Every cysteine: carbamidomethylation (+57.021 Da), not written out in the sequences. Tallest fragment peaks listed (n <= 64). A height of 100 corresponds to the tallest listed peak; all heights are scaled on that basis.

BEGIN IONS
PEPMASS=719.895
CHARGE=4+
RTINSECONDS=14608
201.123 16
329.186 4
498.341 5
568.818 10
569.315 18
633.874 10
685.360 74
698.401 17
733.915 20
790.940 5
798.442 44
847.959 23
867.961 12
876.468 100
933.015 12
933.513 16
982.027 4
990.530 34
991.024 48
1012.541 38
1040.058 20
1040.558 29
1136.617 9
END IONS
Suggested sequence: VTRDNVIVDLGNNAEALLAREDIIPR
Probability: 90%
Modifications: none | Theoretical neutral mass: 2875.5516 Da | Explained intensity: 93% | Bond coverage: 12 of 25 | Protein match: Transcription termination/antitermination protein NusA (nusA, Q88DV6) | Residues: 147-172 | Precursor neutral mass: 2875.551 Da | Order not shown by the fragments: V1-T2, R3-V6, A16-D22, I23-R26
Annotated peaks:
m/z 876.468: y16^2
m/z 685.360: b6
m/z 991.024: y18^2 isotope
m/z 798.442: b7
m/z 1012.541: b9
m/z 990.530: y18^2
m/z 1040.558: y19^2 isotope
m/z 847.959: y15^2
m/z 733.915: y13^2
m/z 1040.058: y19^2
m/z 698.401: y12^2
m/z 201.123: b2
m/z 933.513: y17^2 isotope
m/z 867.961: y16-17^2
m/z 933.015: y17^2
m/z 633.874: y11^2
m/z 790.940: y14^2
m/z 498.341: y4
m/z 982.027: y18-17^2

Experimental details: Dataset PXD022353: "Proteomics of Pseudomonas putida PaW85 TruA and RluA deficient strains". The material is from Pseudomonas putida KT2440. The sample: strain: PaW85 (KT2440 isogenic); material: whole cells; genotype: rluA deletion; medium: M9 glucose + casamino acids; time: mid-log phase. The protease used was trypsin. The mass spectrometer was LTQ Orbitrap XL.